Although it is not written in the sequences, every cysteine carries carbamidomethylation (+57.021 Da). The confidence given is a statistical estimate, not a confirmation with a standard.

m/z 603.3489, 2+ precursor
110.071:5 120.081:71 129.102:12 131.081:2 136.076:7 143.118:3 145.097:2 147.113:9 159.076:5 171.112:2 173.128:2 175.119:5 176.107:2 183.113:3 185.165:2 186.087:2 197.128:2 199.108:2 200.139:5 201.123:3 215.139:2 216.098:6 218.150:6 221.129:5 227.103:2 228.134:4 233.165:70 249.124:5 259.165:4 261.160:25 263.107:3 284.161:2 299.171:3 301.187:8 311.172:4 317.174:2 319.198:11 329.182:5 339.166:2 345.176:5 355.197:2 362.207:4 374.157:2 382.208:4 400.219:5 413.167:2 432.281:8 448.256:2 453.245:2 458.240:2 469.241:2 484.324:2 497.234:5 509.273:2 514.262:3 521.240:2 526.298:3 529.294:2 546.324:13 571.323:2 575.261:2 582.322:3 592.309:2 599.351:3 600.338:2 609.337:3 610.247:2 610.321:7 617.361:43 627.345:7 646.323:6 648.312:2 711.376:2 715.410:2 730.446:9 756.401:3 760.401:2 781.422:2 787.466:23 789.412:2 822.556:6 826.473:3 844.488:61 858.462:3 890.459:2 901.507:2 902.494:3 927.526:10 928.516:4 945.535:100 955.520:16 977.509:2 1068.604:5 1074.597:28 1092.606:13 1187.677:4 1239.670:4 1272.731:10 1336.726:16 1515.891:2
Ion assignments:
m/z 120.081: immonium F
m/z 129.102: y1-H2O+
m/z 131.081: internal TG-CO
m/z 143.118: internal GI-CO
m/z 147.113: y1+
m/z 159.076: internal TG
m/z 171.112: internal GI
m/z 186.087: internal AN
m/z 197.128: internal LT-H2O
m/z 200.139: y2-H2O+
m/z 201.123: y2-NH3+
m/z 215.139: internal LT
m/z 216.098: internal TGG
m/z 218.150: y2+
m/z 221.129: internal FT-CO
m/z 228.134: internal NL
m/z 233.165: a2+
m/z 249.124: internal FT
m/z 261.160: b2+
m/z 299.171: internal IAN
m/z 301.187: y3-H2O+
m/z 311.172: internal NLT-H2O
m/z 319.198: y3+
m/z 329.182: internal NLT
m/z 362.207: b3+
m/z 400.219: internal ANLT
m/z 432.281: y4+
m/z 458.240: b5-H2O+
m/z 529.294: y5-NH3+
m/z 546.324: y5+
m/z 571.323: b6-H2O+
m/z 599.351: y6-H2O+
m/z 600.338: y6-NH3+
m/z 617.361: y6+
m/z 730.446: y7+
m/z 756.401: b8-H2O+
m/z 787.466: y8+
m/z 826.473: y9-H2O+
m/z 844.488: y9+
m/z 927.526: y10-H2O+
m/z 928.516: y10-NH3+
m/z 945.535: y10+
m/z 1074.597: y11-H2O+
m/z 1092.606: y11+
Possible sequences:
1. LFTGGIANLTAK, 99%
Molecular formula: C55H92N14O16
Calculated mass: 1204.6816 Da
Precursor error: +1.4 ppm
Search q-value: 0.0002
Observed mass: 1204.683 Da
Stretches of unproven order: none

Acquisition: The digest was prepared with trypsin. The instrument used was Orbitrap Exploris 480.